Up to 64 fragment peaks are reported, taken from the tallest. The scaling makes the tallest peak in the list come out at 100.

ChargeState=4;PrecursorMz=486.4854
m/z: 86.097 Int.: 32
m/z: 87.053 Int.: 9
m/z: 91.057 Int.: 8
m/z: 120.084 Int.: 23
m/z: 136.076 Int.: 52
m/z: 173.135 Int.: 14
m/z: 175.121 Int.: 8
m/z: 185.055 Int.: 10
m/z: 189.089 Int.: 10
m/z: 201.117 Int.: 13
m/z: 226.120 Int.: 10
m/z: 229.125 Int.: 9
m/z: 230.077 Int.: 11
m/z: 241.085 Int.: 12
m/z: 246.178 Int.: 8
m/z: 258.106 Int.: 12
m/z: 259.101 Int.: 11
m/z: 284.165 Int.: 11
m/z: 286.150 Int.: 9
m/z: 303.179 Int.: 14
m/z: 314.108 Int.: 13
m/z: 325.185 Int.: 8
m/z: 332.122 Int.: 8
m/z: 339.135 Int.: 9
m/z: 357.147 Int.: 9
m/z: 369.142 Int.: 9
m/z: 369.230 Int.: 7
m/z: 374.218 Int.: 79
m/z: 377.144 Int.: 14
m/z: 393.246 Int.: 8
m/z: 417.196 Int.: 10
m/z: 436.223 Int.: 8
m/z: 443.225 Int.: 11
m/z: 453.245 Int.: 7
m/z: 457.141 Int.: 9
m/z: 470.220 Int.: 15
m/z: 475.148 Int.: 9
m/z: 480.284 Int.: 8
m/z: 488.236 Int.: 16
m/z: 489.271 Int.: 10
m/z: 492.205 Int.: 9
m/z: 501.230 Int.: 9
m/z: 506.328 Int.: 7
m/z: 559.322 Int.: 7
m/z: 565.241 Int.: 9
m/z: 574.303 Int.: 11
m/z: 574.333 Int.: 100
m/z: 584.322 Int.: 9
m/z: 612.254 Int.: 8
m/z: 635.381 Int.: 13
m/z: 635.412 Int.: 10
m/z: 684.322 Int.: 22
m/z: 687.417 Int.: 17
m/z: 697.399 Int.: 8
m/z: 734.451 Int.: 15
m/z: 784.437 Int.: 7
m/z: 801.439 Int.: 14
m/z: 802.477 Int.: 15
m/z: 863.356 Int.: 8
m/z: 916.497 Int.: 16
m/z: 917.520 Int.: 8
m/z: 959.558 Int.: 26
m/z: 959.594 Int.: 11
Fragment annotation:
immonium L/I: 86.097
immonium F: 120.084
immonium Y: 136.076
y(1): 175.121
b(2): 189.089
int(DN): 230.077
b(3)-H2O: 284.165
y(2)-NH3: 286.150
y(2): 303.179
y(3): 374.218
b(4): 417.196
b(5)-H2O: 470.220
b(5): 488.236
y(5): 574.333
y(6): 687.417
y(7)-NH3: 784.437
b(8)-NH3: 863.356
y(8): 916.497
Best hit: TSIDAYDNFDNISLAQR
Assignment confidence: 99%
Could also be: -
Modifications: none
Chemical formula: C83H127N23O31
Calculated monoisotopic mass: 1941.9068 Da
Precursor mass error: +2.9 ppm
Matched intensity: 48%
Cleavages seen: 9 of 16
Residues the ladder does not order: T1-S2, I3-D4, Y6-F9, D10-N11, S13-L14

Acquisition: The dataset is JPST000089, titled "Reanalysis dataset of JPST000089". The sample derives from Homo sapiens. Peptides were identified with three search engines combined by a search-engine-independent score at 1% false discovery rate. Runs appear to be repeated analyses of one cell line without experimental groups. Experimental condition: strain: TIG-120; material: dermal fibroblast cells. Proteolytic enzyme: trypsin. The experiment used TripleTOF 5600 as its mass spectrometer.